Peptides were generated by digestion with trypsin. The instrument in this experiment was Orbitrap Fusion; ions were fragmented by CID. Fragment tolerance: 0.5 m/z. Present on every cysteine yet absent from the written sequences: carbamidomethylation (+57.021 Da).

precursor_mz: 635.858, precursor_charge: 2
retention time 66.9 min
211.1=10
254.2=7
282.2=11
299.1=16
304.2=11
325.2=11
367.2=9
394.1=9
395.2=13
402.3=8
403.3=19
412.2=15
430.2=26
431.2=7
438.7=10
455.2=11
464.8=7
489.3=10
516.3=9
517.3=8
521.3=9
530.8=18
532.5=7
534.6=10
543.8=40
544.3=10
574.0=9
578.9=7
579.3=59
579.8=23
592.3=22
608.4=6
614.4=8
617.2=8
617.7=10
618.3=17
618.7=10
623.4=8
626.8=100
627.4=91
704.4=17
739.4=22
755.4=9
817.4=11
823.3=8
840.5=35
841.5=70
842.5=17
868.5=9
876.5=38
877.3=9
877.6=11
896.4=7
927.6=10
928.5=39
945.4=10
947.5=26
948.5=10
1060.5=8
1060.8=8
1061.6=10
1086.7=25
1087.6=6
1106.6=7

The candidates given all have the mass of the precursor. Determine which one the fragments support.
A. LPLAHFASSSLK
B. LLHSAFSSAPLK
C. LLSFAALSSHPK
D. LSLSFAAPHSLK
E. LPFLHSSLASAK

The answer is A. Matching b and y ions: 12 for A, 1 for B, 3 for C, 1 for D and 6 for E.

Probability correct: 99%
What each peak is: 521.3 y5+, 592.3 y6+, 739.4 y7+, 876.5 y8+, 438.7 y8++, 947.5 y9+, 1060.5 y10+, 530.8 y10++, 579.3 y11++, 211.1 b2+, 395.2 b4+, 1106.6 b11-H2O+, 896.4 a9+, 626.8 precursor-H2O++, 877.3 y8+ isotope, 948.5 y9+ isotope